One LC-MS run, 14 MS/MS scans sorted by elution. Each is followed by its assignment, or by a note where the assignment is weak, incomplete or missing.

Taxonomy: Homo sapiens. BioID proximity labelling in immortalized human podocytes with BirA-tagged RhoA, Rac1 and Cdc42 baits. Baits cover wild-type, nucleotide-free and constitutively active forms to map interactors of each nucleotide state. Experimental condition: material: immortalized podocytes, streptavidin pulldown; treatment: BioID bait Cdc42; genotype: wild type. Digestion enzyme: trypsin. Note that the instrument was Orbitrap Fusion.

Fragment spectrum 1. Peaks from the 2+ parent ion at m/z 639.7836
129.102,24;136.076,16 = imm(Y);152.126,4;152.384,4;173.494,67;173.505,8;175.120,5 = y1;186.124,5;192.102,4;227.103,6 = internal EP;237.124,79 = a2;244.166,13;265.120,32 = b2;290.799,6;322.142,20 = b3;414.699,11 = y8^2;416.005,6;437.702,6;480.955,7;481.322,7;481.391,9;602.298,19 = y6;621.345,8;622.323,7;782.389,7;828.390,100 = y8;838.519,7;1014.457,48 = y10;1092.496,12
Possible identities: {"TYGEPESAGPS(+27.99)R": 0.20, "TYGEPES(+27.99)AGPSR": 0.20}

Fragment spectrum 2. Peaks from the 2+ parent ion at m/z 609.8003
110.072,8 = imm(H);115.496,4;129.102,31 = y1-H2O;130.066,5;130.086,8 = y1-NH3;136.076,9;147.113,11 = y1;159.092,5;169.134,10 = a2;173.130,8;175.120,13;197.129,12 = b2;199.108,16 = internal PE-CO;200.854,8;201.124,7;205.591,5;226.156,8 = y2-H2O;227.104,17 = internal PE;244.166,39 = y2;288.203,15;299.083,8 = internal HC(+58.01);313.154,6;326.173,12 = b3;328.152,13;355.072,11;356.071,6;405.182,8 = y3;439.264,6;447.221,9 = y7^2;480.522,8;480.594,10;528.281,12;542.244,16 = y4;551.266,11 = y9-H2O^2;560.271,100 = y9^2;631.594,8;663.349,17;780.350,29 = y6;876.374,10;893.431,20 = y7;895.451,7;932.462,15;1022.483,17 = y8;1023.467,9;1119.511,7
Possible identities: {"VPEITHHC(+58.01)PK": 0.99}

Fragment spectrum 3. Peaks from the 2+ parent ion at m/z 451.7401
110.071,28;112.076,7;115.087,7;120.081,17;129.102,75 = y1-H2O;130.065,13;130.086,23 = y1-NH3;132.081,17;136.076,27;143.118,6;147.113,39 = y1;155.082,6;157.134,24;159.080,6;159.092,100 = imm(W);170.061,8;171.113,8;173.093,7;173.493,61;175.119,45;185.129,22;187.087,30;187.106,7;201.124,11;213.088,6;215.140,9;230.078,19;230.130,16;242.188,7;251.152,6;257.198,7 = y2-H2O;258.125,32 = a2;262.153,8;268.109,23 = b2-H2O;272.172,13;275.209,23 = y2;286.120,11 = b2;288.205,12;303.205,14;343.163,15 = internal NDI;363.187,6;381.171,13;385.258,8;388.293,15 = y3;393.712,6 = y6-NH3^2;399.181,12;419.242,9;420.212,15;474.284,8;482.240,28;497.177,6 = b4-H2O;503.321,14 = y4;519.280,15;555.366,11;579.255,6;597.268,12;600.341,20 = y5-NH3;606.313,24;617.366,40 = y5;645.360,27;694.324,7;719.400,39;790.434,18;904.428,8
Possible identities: {"(+27.99)-AWNDIKK": 0.85}

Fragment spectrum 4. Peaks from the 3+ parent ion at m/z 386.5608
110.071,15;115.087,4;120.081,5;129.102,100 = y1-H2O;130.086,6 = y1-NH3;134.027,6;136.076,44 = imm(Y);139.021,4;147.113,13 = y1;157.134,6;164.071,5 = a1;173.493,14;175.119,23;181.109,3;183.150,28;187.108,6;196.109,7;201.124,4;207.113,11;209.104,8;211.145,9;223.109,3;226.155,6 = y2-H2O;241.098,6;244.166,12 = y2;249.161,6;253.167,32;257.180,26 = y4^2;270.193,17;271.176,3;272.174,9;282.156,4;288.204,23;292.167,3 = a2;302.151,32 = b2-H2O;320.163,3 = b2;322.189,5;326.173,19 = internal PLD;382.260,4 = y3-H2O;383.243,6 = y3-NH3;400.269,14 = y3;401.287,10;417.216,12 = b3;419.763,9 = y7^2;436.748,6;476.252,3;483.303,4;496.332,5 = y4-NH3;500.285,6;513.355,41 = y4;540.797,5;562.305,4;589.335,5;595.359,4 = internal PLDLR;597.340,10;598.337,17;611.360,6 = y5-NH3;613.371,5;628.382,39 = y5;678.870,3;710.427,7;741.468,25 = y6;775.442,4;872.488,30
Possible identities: {"(+27.99)-YKPLDLRPK": 0.90}

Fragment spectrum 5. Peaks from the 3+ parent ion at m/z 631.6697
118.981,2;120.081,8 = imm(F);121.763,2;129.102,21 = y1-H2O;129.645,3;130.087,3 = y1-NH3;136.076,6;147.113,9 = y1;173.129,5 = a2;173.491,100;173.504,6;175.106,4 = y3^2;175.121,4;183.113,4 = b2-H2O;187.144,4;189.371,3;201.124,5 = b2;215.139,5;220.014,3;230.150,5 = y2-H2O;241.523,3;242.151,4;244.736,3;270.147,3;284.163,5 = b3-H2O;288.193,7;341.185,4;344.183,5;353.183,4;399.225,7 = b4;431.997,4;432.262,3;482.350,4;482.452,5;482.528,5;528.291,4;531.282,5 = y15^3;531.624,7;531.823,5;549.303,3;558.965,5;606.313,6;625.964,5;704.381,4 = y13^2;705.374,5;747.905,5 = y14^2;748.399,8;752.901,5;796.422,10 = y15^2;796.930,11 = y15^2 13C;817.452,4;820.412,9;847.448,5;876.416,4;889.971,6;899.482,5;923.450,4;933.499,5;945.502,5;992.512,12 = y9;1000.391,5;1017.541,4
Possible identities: {"LSTPSSVTKPANS(+27.99)VFTTK": 0.25, "LSTPSSVTKPANSVFT(+27.99)TK": 0.10}

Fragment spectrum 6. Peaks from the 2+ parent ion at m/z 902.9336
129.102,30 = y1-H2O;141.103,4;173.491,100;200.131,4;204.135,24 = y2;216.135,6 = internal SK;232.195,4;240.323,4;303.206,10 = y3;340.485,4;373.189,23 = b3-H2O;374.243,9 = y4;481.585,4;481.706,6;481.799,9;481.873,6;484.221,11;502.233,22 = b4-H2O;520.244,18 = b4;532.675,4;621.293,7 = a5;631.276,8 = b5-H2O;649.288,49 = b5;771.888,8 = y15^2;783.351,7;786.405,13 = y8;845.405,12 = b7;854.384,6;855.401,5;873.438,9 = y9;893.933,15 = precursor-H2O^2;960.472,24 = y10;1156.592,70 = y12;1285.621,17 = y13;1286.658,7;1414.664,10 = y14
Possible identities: {"(+27.99)-FSKEEPVSSGPEEAVGK": 0.80, "FS(+27.99)KEEPVSSGPEEAVGK": 0.10}

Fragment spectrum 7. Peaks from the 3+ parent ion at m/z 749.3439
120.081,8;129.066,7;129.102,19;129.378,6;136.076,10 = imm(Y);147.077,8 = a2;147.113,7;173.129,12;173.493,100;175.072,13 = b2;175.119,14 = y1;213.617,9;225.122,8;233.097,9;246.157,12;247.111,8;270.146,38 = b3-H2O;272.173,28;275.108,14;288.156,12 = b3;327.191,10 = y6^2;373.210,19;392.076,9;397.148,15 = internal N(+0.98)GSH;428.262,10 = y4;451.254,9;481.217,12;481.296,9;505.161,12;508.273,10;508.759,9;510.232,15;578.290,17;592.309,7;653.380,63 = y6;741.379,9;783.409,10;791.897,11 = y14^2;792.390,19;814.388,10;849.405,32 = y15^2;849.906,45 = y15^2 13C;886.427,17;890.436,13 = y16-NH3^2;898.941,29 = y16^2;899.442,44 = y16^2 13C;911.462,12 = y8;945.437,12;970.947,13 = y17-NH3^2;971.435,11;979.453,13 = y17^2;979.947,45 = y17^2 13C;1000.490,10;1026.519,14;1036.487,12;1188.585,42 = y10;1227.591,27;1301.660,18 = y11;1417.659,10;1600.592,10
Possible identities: {"SSLC(+58.01)VN(+0.98)GSHIYNEEPQGPVR selected as M+1": 0.90}

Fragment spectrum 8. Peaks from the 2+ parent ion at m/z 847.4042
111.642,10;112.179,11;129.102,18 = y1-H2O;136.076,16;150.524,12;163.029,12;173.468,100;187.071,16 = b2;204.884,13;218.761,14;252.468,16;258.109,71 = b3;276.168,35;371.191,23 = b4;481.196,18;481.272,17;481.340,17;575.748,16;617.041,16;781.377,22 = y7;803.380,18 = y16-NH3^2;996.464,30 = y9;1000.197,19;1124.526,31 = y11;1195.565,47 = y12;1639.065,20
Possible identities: {"ADALQAGASQFETS(+27.99)AAK": 0.25, "ADALQAGASQFET(+27.99)SAAK": 0.10}

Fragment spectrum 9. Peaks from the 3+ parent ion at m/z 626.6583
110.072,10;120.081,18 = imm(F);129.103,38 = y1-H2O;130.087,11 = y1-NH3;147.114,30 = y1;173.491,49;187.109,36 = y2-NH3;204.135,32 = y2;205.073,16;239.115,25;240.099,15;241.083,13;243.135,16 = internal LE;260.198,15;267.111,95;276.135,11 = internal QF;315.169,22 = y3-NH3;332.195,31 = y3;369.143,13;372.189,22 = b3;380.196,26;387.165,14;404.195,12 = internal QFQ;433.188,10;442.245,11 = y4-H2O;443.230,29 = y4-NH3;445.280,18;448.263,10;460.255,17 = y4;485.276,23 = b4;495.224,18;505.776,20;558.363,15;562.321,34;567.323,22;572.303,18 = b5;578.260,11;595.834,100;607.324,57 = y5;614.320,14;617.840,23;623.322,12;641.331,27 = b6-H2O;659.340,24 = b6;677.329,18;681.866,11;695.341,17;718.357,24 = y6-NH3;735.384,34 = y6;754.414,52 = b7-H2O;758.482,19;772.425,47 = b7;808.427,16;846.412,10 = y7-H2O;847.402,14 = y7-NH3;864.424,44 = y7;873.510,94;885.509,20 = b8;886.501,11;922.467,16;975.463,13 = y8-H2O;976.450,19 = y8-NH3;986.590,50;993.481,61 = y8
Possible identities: {"NAK(+58.01)ISSLLEEQFQQGK": 0.70}

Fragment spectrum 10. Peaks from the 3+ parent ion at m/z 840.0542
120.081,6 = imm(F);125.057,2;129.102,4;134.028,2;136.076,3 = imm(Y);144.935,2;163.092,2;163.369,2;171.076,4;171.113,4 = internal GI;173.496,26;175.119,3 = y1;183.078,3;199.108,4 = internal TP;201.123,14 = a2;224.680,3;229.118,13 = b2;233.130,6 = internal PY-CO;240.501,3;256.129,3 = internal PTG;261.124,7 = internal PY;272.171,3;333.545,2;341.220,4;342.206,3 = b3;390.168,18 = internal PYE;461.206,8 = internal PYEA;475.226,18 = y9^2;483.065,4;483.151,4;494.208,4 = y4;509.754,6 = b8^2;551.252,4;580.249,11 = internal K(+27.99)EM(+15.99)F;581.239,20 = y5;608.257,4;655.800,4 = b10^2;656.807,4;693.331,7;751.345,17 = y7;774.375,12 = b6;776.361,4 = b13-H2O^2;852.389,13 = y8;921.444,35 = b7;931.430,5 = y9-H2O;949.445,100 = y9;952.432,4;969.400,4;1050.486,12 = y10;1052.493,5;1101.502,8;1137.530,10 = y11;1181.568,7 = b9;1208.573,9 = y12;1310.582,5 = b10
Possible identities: {"DILK(+27.99)EM(+15.99)FPYEASTPTGISASC(+58.01)R": 0.65, "(+27.99)-DILKEM(+15.99)FPYEASTPTGISASC(+58.01)R": 0.20}

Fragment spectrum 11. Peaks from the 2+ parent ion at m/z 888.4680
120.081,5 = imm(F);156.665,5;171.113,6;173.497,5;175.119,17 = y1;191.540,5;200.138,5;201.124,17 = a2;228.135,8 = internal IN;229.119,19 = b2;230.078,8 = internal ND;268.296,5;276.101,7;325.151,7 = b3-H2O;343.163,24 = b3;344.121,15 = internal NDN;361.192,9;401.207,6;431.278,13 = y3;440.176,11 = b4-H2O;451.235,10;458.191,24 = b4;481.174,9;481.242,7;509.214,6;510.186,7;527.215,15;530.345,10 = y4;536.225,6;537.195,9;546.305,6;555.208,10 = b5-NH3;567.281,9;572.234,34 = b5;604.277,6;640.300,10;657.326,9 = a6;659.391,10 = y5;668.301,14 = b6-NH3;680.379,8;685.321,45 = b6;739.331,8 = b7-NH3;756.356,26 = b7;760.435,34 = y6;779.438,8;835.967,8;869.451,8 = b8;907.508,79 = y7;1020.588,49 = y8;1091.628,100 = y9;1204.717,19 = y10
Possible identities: {"(+27.99)-SINDNIAIFTEVQKR": 0.60, "S(+27.99)INDNIAIFTEVQKR": 0.20}

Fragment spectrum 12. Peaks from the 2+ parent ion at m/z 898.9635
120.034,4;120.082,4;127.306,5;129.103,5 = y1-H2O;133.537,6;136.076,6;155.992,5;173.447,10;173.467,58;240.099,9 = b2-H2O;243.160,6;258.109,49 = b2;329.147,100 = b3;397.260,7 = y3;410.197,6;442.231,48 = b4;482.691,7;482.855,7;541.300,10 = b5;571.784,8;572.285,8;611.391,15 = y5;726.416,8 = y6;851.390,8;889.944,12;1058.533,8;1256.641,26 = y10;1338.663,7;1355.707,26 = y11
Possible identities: {"(+27.99)-TQAIVC(+58.01)QQLDLTHLK": 0.85}

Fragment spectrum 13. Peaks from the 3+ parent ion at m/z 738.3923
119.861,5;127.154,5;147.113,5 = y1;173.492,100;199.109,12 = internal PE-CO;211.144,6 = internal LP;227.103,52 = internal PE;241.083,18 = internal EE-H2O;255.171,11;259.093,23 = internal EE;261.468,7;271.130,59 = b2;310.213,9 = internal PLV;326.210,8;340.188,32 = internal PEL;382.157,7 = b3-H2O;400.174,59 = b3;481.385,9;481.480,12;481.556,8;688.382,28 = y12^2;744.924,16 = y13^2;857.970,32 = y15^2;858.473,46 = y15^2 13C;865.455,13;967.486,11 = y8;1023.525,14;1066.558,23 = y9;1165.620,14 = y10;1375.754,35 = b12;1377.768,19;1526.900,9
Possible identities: {"(+27.99)-IEEVPELPLVVEDKVEGYK": 0.85}

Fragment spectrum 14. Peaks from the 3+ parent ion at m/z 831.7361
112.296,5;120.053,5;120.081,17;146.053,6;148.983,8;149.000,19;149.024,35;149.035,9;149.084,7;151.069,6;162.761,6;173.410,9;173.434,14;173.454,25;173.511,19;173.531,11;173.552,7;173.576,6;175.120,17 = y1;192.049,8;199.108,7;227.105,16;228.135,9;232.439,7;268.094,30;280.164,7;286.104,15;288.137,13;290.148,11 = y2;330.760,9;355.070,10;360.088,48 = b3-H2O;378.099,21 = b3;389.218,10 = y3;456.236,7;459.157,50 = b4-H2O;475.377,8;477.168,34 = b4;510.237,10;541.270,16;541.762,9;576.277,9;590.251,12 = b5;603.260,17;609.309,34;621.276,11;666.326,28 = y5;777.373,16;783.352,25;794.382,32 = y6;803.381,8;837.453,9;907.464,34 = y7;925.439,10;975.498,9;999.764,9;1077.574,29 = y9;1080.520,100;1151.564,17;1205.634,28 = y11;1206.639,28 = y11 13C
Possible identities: {"(+27.99)-SC(+58.01)TVLNVEGDALGAGLLQNYVDR": 0.90}